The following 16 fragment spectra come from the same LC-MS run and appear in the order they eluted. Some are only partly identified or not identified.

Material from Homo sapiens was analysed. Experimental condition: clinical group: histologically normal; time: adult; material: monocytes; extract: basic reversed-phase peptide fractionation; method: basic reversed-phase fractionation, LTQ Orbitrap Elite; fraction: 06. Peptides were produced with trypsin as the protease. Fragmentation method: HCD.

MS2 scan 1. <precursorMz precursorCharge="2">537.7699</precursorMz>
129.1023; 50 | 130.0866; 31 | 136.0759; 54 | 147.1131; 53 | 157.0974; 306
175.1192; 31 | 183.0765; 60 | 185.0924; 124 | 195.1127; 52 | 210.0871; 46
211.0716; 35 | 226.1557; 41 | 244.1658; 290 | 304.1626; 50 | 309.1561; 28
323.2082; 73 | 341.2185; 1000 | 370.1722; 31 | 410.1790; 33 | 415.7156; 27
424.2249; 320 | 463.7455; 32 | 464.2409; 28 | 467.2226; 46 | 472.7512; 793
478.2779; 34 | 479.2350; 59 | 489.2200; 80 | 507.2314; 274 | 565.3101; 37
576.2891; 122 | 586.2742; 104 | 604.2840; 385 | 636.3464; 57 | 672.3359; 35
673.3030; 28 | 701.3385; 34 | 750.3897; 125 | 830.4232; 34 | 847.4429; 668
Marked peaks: 147.1131 -> y1 | 244.1658 -> y2 | 341.2185 -> y3 | 478.2779 -> y4 | 565.3101 -> y5 | 636.3464 -> y6 | 750.3897 -> y7 | 847.4429 -> y8 | 424.2249 -> y8²⁺ | 472.7512 -> y9²⁺ | 129.1023 -> y1-H2O | 130.0866 -> y1-NH3 | 226.1557 -> y2-H2O | 323.2082 -> y3-H2O | 830.4232 -> y8-NH3 | 415.7156 -> y8-NH3²⁺ | 463.7455 -> y9-H2O²⁺ | 464.2409 -> y9-NH3²⁺ | 210.0871 -> b2-H2O | 195.1127 -> internal-PP | 309.1561 -> internal-PPN | 370.1722 -> internal-PNAS | 410.1790 -> internal-NASH | 467.2226 -> internal-PPNAS | 507.2314 -> internal-PNASH | 604.2840 -> internal-PPNASH
Candidate sequences:
#1 [Carbamyl]-SPPNASHPPK (0.99)
Formula: C46H71N15O15; Bonds covered: 9 of 9; From protein: CapZ-interacting protein (RCSD1, Q6JBY9); Species: Homo sapiens

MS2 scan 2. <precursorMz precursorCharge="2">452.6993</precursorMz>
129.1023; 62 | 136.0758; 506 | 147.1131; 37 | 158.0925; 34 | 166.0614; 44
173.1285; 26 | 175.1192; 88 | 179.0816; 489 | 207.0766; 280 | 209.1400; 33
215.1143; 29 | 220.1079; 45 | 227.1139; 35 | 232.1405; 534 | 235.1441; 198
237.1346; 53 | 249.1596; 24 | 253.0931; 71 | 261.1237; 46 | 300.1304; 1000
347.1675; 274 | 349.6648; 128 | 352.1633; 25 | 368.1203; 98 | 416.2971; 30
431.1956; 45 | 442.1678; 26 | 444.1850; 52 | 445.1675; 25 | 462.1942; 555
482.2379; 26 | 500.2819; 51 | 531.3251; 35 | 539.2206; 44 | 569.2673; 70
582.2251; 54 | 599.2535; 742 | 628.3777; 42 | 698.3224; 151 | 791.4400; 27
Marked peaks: 175.1192 -> y1 | 232.1405 -> y2 | 347.1675 -> y3 | 462.1942 -> y4 | 599.2535 -> y5 | 300.1304 -> y5²⁺ | 698.3224 -> y6 | 349.6648 -> y6²⁺ | 207.0766 -> b1 | 158.0925 -> y1-NH3 | 215.1143 -> y2-NH3 | 445.1675 -> y4-NH3 | 582.2251 -> y5-NH3 | 179.0816 -> a1 | 444.1850 -> p-NH3²⁺ | 209.1400 -> internal-VH-CO | 237.1346 -> internal-VH | 253.0931 -> internal-HD | 352.1633 -> internal-VHD | 368.1203 -> internal-HDD | 136.0758 -> Imm-Y
Candidate sequences:
#1 [Carbamyl]-YVHDDGR (0.99)
Formula: C37H53N13O14; Bonds covered: 6 of 6; From protein: Glia maturation factor gamma (GMFG, O60234); Species: Homo sapiens

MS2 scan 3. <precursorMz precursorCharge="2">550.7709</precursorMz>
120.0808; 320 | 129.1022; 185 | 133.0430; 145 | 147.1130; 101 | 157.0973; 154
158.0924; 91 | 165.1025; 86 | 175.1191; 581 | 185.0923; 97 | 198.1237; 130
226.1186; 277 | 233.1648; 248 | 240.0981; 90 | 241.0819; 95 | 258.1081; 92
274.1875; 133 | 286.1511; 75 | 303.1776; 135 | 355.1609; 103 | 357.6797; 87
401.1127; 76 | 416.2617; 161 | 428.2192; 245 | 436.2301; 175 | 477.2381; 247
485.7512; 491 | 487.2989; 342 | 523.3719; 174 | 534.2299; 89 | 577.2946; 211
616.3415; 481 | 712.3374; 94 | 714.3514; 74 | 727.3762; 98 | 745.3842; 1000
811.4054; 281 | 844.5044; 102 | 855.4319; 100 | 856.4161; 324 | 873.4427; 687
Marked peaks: 175.1191 -> y1 | 303.1776 -> y2 | 416.2617 -> y3 | 487.2989 -> y4 | 616.3415 -> y5 | 745.3842 -> y6 | 873.4427 -> y7 | 485.7512 -> y8²⁺ | 158.0924 -> y1-NH3 | 286.1511 -> y2-NH3 | 727.3762 -> y6-H2O | 855.4319 -> y7-H2O | 856.4161 -> y7-NH3 | 428.2192 -> y7-H2O²⁺ | 477.2381 -> y8-NH3²⁺ | 198.1237 -> internal-PQ-CO | 226.1186 -> internal-PQ | 240.0981 -> internal-QE-H2O | 258.1081 -> internal-QE | 355.1609 -> internal-PQE
Candidate sequences:
#1 [Carbamyl]-SPQEEALQR (0.99)
Formula: C44H73N15O18; Bonds covered: 8 of 8; From protein: Rho guanine nucleotide exchange factor 2 (ARHGEF2, Q92974); Species: Homo sapiens

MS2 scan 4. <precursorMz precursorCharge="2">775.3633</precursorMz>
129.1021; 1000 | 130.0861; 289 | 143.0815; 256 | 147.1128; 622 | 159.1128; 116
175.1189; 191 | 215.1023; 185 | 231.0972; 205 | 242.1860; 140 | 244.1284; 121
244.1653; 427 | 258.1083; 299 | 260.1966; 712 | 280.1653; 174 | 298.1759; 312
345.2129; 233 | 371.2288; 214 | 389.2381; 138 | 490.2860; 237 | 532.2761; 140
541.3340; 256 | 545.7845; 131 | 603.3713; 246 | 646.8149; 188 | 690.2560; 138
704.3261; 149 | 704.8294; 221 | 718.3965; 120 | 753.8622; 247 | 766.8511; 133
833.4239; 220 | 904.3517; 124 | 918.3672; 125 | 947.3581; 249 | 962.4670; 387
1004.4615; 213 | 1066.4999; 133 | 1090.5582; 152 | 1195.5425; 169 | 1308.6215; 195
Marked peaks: 147.1128 -> y1 | 260.1966 -> y2 | 389.2381 -> y3 | 490.2860 -> y4 | 603.3713 -> y5 | 718.3965 -> y6 | 833.4239 -> y7 | 962.4670 -> y8 | 1090.5582 -> y9 | 545.7845 -> y9²⁺ | 646.8149 -> y11²⁺ | 704.3261 -> y12²⁺ | 143.0815 -> b1 | 258.1083 -> b2 | 947.3581 -> b8 | 129.1021 -> y1-H2O | 130.0861 -> y1-NH3 | 242.1860 -> y2-H2O | 371.2288 -> y3-H2O | 766.8511 -> p-NH3²⁺ | 231.0972 -> internal-TE | 244.1284 -> internal-DK | 704.8294 -> y12²⁺ isotope
Candidate sequences:
#1 [Carbamyl]-VDSDKEDDITELK (0.99)
Formula: C63H104N16O29; Bonds covered: 11 of 12; From protein: Rap1 GTPase-GDP dissociation stimulator 1 (RAP1GDS1, P52306); Species: Homo sapiens

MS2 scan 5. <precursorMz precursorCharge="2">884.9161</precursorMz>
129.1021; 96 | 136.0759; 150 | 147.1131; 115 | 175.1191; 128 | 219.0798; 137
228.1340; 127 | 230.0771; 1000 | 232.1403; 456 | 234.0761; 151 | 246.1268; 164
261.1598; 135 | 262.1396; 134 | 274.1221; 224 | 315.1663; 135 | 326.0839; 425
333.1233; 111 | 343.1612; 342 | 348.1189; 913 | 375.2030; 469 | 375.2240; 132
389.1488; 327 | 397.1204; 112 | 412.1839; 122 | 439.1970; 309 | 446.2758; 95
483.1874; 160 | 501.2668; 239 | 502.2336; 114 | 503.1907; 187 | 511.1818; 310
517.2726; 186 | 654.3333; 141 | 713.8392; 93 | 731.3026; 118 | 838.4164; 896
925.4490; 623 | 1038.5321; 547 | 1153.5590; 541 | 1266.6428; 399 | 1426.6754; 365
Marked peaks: 175.1191 -> y1 | 232.1403 -> y2 | 517.2726 -> y5 | 654.3333 -> y6 | 838.4164 -> y8 | 925.4490 -> y9 | 1038.5321 -> y10 | 1153.5590 -> y11 | 1266.6428 -> y12 | 1426.6754 -> y13 | 713.8392 -> y13²⁺ | 230.0771 -> b2 | 343.1612 -> b3 | 503.1907 -> b4 | 731.3026 -> b6 | 315.1663 -> a3 | 228.1340 -> internal-NI | 246.1268 -> internal-IC[Carbamidomethyl]-CO | 274.1221 -> internal-IC[Carbamidomethyl] | 389.1488 -> internal-C[Carbamidomethyl]LD | 502.2336 -> internal-IC[Carbamidomethyl]LD
Candidate sequences:
#1 N[Deamidated]NIC[Carbamidomethyl]LDLSPSHGLDGR (0.55)
#2 NN[Deamidated]IC[Carbamidomethyl]LDLSPSHGLDGR (0.45)
Too few site-determining ions to place the modification firmly.
From protein: Neurobeachin-like protein 2 (NBEAL2, Q6ZNJ1); Species: Homo sapiens

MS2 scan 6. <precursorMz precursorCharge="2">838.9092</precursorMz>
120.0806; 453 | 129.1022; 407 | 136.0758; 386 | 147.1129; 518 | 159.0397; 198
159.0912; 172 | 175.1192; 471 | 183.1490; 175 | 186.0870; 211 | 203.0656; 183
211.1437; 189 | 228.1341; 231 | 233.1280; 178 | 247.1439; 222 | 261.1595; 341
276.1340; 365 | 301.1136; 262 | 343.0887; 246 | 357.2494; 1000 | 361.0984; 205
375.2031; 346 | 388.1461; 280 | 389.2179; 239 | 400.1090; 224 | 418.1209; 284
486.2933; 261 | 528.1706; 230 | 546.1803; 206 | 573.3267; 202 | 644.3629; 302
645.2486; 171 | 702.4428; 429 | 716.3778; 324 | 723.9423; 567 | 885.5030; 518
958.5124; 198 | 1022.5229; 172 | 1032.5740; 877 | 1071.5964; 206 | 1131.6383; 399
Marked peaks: 147.1129 -> y1 | 357.2494 -> y3 | 486.2933 -> y4 | 573.3267 -> y5 | 644.3629 -> y6 | 885.5030 -> y9 | 1032.5740 -> y10 | 1131.6383 -> y11 | 716.3778 -> y14²⁺ | 159.0397 -> b1 | 361.0984 -> b3 | 418.1209 -> b4 | 546.1803 -> b5 | 645.2486 -> b6 | 129.1022 -> y1-H2O | 343.0887 -> b3-H2O | 400.1090 -> b4-H2O | 528.1706 -> b5-H2O | 183.1490 -> internal-PL-CO | 186.0870 -> internal-GQ | 203.0656 -> internal-SD | 211.1437 -> internal-PL | 228.1341 -> internal-QV | 247.1439 -> internal-VF | 276.1340 -> internal-FGA | 301.1136 -> internal-DGQ | 375.2031 -> internal-QVF | 388.1461 -> internal-SDGQ | 389.2179 -> internal-FGAL | 120.0806 -> Imm-F
Candidate sequences:
#1 [Carbamyl]-DSDGQVFGALASEPLK (0.99)
Formula: C72H113N19O27; Bonds covered: 12 of 15; From protein: Oxidation resistance protein 1 (OXR1, Q8N573); Species: Homo sapiens

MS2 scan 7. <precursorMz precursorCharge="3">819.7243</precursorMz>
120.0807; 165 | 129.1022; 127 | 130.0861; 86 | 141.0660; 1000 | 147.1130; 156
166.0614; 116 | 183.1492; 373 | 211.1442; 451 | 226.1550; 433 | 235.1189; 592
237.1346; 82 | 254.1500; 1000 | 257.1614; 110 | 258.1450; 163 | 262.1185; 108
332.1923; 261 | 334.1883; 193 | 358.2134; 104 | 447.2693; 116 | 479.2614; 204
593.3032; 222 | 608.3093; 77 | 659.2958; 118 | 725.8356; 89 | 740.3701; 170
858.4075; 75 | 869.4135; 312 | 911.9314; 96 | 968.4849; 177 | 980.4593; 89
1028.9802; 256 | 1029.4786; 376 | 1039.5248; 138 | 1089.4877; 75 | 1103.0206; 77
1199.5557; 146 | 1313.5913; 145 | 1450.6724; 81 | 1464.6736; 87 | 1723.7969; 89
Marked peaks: 147.1130 -> y1 | 332.1923 -> y3 | 479.2614 -> y4 | 593.3032 -> y5 | 740.3701 -> y6 | 869.4135 -> y7 | 968.4849 -> y8 | 1039.5248 -> y9 | 1199.5557 -> y10 | 1313.5913 -> y11 | 1450.6724 -> y12 | 725.8356 -> y12²⁺ | 1723.7969 -> y14 | 911.9314 -> y15²⁺ | 980.4593 -> y16²⁺ | 1028.9802 -> y17²⁺ | 141.0660 -> b1 | 254.1500 -> b2 | 129.1022 -> y1-H2O | 130.0861 -> y1-NH3 | 257.1614 -> y2-H2O | 258.1450 -> y2-NH3 | 226.1550 -> a2 | 235.1189 -> internal-PH | 237.1346 -> internal-HV | 262.1185 -> internal-FN | 334.1883 -> internal-PHV | 358.2134 -> internal-LFP | 447.2693 -> internal-PHVL | 120.0807 -> Imm-F | 1029.4786 -> y17²⁺ isotope
Candidate sequences:
#1 [Carbamyl]-PLFPHVLC[Carbamidomethyl]HNC[Carbamidomethyl]AVEFNFGQK (0.99)
Formula: C111H161N31O29S2; Bonds covered: 17 of 19; From protein: Heterogeneous nuclear ribonucleoprotein U (HNRNPU, Q00839); Species: Homo sapiens

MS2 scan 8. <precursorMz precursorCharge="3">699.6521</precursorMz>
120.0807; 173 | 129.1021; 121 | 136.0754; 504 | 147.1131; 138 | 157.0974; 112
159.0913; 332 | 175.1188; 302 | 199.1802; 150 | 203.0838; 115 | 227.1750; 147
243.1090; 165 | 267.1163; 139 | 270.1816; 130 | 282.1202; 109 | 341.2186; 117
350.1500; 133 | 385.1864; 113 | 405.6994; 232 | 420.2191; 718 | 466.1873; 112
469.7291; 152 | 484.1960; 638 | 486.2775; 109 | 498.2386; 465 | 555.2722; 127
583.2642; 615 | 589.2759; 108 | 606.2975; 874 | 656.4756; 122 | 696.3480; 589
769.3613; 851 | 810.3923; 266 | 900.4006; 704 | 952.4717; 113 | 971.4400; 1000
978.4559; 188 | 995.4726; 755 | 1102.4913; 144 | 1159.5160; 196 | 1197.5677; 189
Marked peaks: 175.1188 -> y1 | 420.2191 -> y4 | 606.2975 -> y5 | 769.3613 -> y6 | 385.1864 -> y6²⁺ | 900.4006 -> y7 | 971.4400 -> y8 | 484.1960 -> b4 | 583.2642 -> b5 | 696.3480 -> b6 | 810.3923 -> b7 | 405.6994 -> b7²⁺ | 469.7291 -> b8²⁺ | 995.4726 -> b9 | 498.2386 -> b9²⁺ | 589.2759 -> y5-NH3 | 466.1873 -> b4-H2O | 555.2722 -> a5 | 203.0838 -> internal-MA | 243.1090 -> internal-NQ | 350.1500 -> internal-YW | 136.0754 -> Imm-Y | 159.0913 -> Imm-W
Candidate sequences:
#1 [Carbamyl]-AMTHVINQGMAMYWGTSR (0.99)
Formula: C89H137N27O26S3; Bonds covered: 12 of 17

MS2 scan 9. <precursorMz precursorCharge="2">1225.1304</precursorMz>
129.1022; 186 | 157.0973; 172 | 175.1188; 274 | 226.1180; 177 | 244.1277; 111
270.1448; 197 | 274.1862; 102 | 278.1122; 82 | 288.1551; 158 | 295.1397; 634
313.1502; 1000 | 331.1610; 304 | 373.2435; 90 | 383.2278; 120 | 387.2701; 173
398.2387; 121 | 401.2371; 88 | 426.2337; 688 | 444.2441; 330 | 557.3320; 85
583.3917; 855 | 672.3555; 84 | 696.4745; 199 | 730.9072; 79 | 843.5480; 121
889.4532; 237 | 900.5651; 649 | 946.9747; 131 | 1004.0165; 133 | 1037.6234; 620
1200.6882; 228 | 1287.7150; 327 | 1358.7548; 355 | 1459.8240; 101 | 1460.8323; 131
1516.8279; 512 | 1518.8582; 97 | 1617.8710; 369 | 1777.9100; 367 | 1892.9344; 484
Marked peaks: 175.1188 -> y1 | 274.1862 -> y2 | 387.2701 -> y3 | 583.3917 -> y5 | 696.4745 -> y6 | 843.5480 -> y7 | 900.5651 -> y8 | 1037.6234 -> y9 | 1200.6882 -> y10 | 1287.7150 -> y11 | 1358.7548 -> y12 | 1516.8279 -> y14 | 1617.8710 -> y15 | 1777.9100 -> y16 | 889.4532 -> y16²⁺ | 1892.9344 -> y17 | 946.9747 -> y17²⁺ | 157.0973 -> b1 | 244.1277 -> b2 | 331.1610 -> b3 | 444.2441 -> b4 | 557.3320 -> b5 | 672.3555 -> b6 | 226.1180 -> b2-H2O | 313.1502 -> b3-H2O | 426.2337 -> b4-H2O | 129.1022 -> a1 | 270.1448 -> internal-SSI-H2O | 288.1551 -> internal-SSI | 401.2371 -> internal-SSII
Candidate sequences:
#1 [Carbamyl]-LSSIIDC[Carbamidomethyl]TGTASYHGFLPVLVR (0.99)
Formula: C109H173N29O33S; Bonds covered: 19 of 21; From protein: E3 ubiquitin-protein ligase HUWE1 (HUWE1, Q7Z6Z7); Species: Homo sapiens

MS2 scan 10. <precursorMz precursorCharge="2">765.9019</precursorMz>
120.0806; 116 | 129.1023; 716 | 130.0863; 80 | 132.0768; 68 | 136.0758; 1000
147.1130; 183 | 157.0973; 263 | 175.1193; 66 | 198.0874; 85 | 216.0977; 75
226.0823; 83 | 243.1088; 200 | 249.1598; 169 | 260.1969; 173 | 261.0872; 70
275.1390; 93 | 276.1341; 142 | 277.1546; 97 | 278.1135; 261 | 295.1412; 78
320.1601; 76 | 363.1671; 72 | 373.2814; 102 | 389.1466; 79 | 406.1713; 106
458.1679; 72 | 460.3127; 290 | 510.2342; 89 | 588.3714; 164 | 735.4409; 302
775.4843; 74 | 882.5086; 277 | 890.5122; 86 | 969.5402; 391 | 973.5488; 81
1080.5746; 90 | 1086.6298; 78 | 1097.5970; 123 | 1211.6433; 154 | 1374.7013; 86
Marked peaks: 147.1130 -> y1 | 260.1969 -> y2 | 373.2814 -> y3 | 460.3127 -> y4 | 588.3714 -> y5 | 735.4409 -> y6 | 882.5086 -> y7 | 969.5402 -> y8 | 1097.5970 -> y9 | 1211.6433 -> y10 | 1374.7013 -> y11 | 157.0973 -> b1 | 320.1601 -> b2 | 130.0863 -> y1-NH3 | 1080.5746 -> y9-NH3 | 129.1023 -> a1 | 198.0874 -> internal-QS-H2O | 216.0977 -> internal-QS | 243.1088 -> internal-NQ | 276.1341 -> internal-FQ | 278.1135 -> internal-YN | 363.1671 -> internal-QSF | 406.1713 -> internal-YNQ | 510.2342 -> internal-QSFF | 120.0806 -> Imm-F | 136.0758 -> Imm-Y
Candidate sequences:
#1 [Carbamyl]-IYNQSFFQSLLK (0.99)
Formula: C72H107N17O20; Bonds covered: 11 of 11; From protein: [F-actin]-monooxygenase MICAL1 (MICAL1, Q8TDZ2); Species: Homo sapiens

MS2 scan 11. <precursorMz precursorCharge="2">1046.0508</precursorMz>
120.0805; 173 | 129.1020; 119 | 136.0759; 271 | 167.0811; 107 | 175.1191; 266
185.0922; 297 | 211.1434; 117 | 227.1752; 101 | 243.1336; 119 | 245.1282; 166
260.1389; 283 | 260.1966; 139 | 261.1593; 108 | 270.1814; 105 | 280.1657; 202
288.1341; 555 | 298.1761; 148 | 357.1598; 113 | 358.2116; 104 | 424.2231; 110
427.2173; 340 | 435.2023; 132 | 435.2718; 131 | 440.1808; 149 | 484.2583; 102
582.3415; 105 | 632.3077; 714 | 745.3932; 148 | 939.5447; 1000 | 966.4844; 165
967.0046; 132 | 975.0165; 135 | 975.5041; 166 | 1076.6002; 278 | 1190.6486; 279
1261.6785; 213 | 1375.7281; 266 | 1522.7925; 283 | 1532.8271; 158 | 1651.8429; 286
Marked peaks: 175.1191 -> y1 | 435.2718 -> y3 | 582.3415 -> y4 | 939.5447 -> y7 | 1076.6002 -> y8 | 1190.6486 -> y9 | 1261.6785 -> y10 | 1375.7281 -> y11 | 1522.7925 -> y12 | 1651.8429 -> y13 | 975.0165 -> y16²⁺ | 966.4844 -> y16-NH3²⁺ | 167.0811 -> internal-PS-H2O | 185.0922 -> internal-PS | 243.1336 -> internal-IE | 245.1282 -> internal-PF | 261.1593 -> internal-FL | 280.1657 -> internal-PSI-H2O | 298.1761 -> internal-PSI | 358.2116 -> internal-PFL | 427.2173 -> internal-PSIE | 120.0805 -> Imm-F
Candidate sequences:
#1 [Carbamyl]-VPSIEFNANHPFLFFIR (0.90)
Formula: C101H143N25O24; Bonds covered: 11 of 16; From protein: Serpin B10 (SERPINB10, P48595); Species: Homo sapiens

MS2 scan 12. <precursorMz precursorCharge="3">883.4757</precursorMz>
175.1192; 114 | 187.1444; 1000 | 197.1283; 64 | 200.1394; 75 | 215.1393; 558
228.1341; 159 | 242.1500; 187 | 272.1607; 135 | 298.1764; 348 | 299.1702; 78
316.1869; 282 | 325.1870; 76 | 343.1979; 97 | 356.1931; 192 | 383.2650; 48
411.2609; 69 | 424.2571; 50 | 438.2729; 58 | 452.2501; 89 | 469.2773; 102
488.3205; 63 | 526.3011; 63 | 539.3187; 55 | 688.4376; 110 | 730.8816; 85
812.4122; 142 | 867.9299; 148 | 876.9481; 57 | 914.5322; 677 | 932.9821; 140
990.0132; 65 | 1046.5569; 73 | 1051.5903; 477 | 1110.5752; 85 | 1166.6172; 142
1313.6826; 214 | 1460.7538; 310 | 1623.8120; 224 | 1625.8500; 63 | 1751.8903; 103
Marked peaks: 175.1192 -> y1 | 488.3205 -> y4 | 688.4376 -> y6 | 914.5322 -> y8 | 1051.5903 -> y9 | 526.3011 -> y9²⁺ | 1166.6172 -> y10 | 1313.6826 -> y11 | 1460.7538 -> y12 | 730.8816 -> y12²⁺ | 1623.8120 -> y13 | 812.4122 -> y13²⁺ | 1751.8903 -> y14 | 932.9821 -> y15²⁺ | 990.0132 -> y16²⁺ | 1046.5569 -> y17²⁺ | 1110.5752 -> y19²⁺ | 215.1393 -> b2 | 316.1869 -> b3 | 197.1283 -> b2-H2O | 298.1764 -> b3-H2O | 411.2609 -> b4-H2O | 539.3187 -> b6-H2O | 187.1444 -> a2 | 200.1394 -> internal-LN-CO | 228.1341 -> internal-LN | 242.1500 -> internal-LQ | 272.1607 -> internal-TLG | 299.1702 -> internal-ALN | 343.1979 -> internal-TLGA | 356.1931 -> internal-NLQ | 469.2773 -> internal-LNLQ
Candidate sequences:
#1 TLTLGALNLQYFFDHPESLSLLR (0.99)
Formula: C123H190N30O35; Bonds covered: 16 of 22; From protein: Baculoviral IAP repeat-containing protein 1 (NAIP, Q13075); Species: Homo sapiens

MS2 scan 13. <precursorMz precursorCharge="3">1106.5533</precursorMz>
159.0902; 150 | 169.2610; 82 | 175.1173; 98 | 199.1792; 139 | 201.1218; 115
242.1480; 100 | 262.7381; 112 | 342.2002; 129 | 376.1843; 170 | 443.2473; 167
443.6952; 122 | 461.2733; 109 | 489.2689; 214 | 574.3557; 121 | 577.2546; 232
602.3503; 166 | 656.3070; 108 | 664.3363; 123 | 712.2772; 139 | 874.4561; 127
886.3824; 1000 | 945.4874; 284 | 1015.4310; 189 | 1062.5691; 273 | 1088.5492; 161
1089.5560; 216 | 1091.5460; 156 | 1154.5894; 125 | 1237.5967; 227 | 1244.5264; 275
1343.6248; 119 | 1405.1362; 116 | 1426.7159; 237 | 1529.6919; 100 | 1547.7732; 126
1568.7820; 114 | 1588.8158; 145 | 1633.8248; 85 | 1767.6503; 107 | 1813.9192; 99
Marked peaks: 175.1173 -> y1 | 577.2546 -> y5 | 886.3824 -> y8 | 443.6952 -> y8²⁺ | 1015.4310 -> y9 | 1244.5264 -> y11 | 1343.6248 -> y12 | 1529.6919 -> y13 | 1237.5967 -> y22²⁺ | 342.2002 -> b3 | 489.2689 -> b4 | 602.3503 -> b5 | 199.1792 -> a2 | 461.2733 -> a4 | 574.3557 -> a5 | 201.1218 -> internal-VT | 242.1480 -> internal-LQ | 376.1843 -> internal-LDF | 159.0902 -> Imm-W
Candidate sequences:
#1 LLDFLLQ[Deamidated]PPHLQAMVAWVTQEPPDSGEER (0.65)
#2 LLDFLLQPPHLQAMVAWVTQEPPDSGEER at M+1 (0.20)
#3 LLDFLLQPPHLQ[Deamidated]AMVAWVTQEPPDSGEER (0.05)
From protein: Serine/threonine-protein phosphatase 6 regulatory subunit 1 (PPP6R1, Q9UPN7); Species: Homo sapiens

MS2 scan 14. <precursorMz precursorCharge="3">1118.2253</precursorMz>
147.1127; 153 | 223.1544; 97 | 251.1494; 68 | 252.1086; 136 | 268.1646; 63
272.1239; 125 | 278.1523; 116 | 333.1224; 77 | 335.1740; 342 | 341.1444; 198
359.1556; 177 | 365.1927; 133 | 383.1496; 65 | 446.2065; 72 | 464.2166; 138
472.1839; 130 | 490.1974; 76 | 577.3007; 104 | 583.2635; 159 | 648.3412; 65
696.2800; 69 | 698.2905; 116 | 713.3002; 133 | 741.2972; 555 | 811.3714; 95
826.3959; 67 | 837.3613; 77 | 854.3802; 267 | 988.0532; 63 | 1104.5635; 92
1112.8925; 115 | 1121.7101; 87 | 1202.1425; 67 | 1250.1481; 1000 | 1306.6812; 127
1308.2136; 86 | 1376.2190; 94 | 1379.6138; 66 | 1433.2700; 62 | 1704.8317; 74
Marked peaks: 147.1127 -> y1 | 278.1523 -> y2 | 335.1740 -> y3 | 464.2166 -> y4 | 577.3007 -> y5 | 648.3412 -> y6 | 1250.1481 -> y23²⁺ | 1306.6812 -> y24²⁺ | 272.1239 -> b2 | 359.1556 -> b3 | 490.1974 -> b4 | 741.2972 -> b6 | 854.3802 -> b7 | 446.2065 -> y4-H2O | 341.1444 -> b3-H2O | 472.1839 -> b4-H2O | 837.3613 -> b7-NH3 | 713.3002 -> a6 | 223.1544 -> internal-HL-CO | 251.1494 -> internal-HL | 252.1086 -> internal-NH | 268.1646 -> internal-LPG | 333.1224 -> internal-SMN | 365.1927 -> internal-NHL | 383.1496 -> internal-MNH
Candidate sequences:
#1 [Carbamyl]-DISMNHLPGLLTSLLGLRPEC[Carbamidomethyl]EQSALEGMK (0.90)
Formula: C142H238N40O47S3; Bonds covered: 11 of 29; From protein: Proline-, glutamic acid- and leucine-rich protein 1 (PELP1, Q8IZL8); Species: Homo sapiens

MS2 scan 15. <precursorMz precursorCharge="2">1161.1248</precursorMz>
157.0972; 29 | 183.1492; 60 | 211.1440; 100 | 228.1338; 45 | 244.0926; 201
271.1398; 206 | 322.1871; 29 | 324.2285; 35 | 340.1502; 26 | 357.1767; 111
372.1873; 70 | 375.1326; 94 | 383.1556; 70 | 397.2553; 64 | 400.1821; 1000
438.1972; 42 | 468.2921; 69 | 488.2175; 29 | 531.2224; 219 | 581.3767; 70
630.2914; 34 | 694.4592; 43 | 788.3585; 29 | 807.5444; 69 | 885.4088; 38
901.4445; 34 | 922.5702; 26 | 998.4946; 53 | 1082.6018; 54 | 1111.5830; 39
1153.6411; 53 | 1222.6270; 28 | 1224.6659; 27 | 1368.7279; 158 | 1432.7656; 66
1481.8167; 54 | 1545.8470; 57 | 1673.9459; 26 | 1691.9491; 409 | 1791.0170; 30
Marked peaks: 397.2553 -> y3 | 468.2921 -> y4 | 581.3767 -> y5 | 694.4592 -> y6 | 807.5444 -> y7 | 922.5702 -> y8 | 1082.6018 -> y9 | 1153.6411 -> y10 | 1368.7279 -> y12 | 1481.8167 -> y13 | 1691.9491 -> y15 | 1791.0170 -> y16 | 157.0972 -> b1 | 271.1398 -> b2 | 400.1821 -> b3 | 531.2224 -> b4 | 630.2914 -> b5 | 1673.9459 -> y15-H2O | 383.1556 -> b3-NH3 | 372.1873 -> a3 | 183.1492 -> internal-PL-CO | 211.1440 -> internal-PL | 244.0926 -> internal-NE | 322.1871 -> internal-LAH | 324.2285 -> internal-PLI | 375.1326 -> internal-NEM
Candidate sequences:
#1 [Carbamyl]-LNEMVPLISQAC[Carbamidomethyl]DLLLAHLK (0.99)
Formula: C102H173N27O30S2; Bonds covered: 15 of 19; From protein: Thromboxane-A synthase (TBXAS1, P24557); Species: Homo sapiens

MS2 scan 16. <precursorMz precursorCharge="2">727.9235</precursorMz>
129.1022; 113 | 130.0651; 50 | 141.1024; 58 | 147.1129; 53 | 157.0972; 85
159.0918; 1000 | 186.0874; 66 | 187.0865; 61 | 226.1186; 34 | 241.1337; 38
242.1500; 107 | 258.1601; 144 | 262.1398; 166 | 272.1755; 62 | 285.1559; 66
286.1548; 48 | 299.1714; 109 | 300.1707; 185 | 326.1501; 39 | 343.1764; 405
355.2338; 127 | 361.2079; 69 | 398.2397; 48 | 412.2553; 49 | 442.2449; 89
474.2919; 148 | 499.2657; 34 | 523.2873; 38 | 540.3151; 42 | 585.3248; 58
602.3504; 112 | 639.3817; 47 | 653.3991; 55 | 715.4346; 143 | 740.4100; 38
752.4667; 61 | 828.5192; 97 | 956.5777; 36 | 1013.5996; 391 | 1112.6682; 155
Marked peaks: 147.1129 -> y1 | 262.1398 -> y2 | 361.2079 -> y3 | 474.2919 -> y4 | 602.3504 -> y5 | 715.4346 -> y6 | 828.5192 -> y7 | 956.5777 -> y8 | 1013.5996 -> y9 | 1112.6682 -> y10 | 157.0972 -> b1 | 343.1764 -> b2 | 442.2449 -> b3 | 499.2657 -> b4 | 740.4100 -> b6 | 585.3248 -> y5-NH3 | 129.1022 -> a1 | 186.0874 -> internal-GQ | 242.1500 -> internal-QL | 258.1601 -> internal-WV-CO | 285.1559 -> internal-VGQ | 286.1548 -> internal-WV | 299.1714 -> internal-GQL | 355.2338 -> internal-QLL | 398.2397 -> internal-VGQL | 412.2553 -> internal-GQLL | 159.0918 -> Imm-W
Candidate sequences:
#1 [Carbamyl]-LWVGQLLQLVDK (0.99)
Formula: C68H111N17O18; Bonds covered: 11 of 11; From protein: [F-actin]-monooxygenase MICAL1 (MICAL1, Q8TDZ2); Species: Homo sapiens